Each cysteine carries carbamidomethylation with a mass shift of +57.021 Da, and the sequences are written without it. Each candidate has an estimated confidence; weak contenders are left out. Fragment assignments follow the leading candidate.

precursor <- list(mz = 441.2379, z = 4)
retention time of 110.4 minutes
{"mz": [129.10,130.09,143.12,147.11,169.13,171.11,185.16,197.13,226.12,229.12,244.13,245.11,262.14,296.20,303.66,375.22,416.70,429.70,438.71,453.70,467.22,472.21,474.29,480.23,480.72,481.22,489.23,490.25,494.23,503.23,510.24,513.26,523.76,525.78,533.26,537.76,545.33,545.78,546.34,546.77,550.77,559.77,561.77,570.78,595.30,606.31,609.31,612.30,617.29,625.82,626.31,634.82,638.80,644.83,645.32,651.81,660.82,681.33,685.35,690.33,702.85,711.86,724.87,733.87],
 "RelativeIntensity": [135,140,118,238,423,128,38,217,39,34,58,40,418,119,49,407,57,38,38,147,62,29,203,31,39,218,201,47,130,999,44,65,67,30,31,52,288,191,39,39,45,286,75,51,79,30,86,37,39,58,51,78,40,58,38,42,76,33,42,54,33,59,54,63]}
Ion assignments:
147.11	y1+
262.14	y2+
375.22	y3+
474.29	y4+
545.33	y5+
513.26	y9++
606.31	y11++
634.82	y12++
685.35	y13++
733.87	y14++
197.13	b2+
296.20	b3+
129.10	y1-H2O+
130.09	y1-NH3+
244.13	y2-H2O+
245.11	y2-NH3+
625.82	y12-H2O++
626.31	y12-NH3++
724.87	y14-H2O++
169.13	a2+
143.12	internal VA-CO
171.11	internal VA
229.12	internal LD
Plausible peptides: {"VPVPTGSVTELVAVLDK plus a calcium ion in place of two protons (+37.947 Da), site not determined": "90%"}
Species: Streptococcus mutans

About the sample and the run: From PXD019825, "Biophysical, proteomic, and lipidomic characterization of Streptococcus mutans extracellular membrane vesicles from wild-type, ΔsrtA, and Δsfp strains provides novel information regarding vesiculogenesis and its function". Sample species: Streptococcus mutans serotype C. Conditions of this sample: material: cytoplasmic membrane; medium: Terleckyj defined medium; genotype: wild type. Digestion protease: trypsin. The experiment used Q Exactive HF as its mass spectrometer.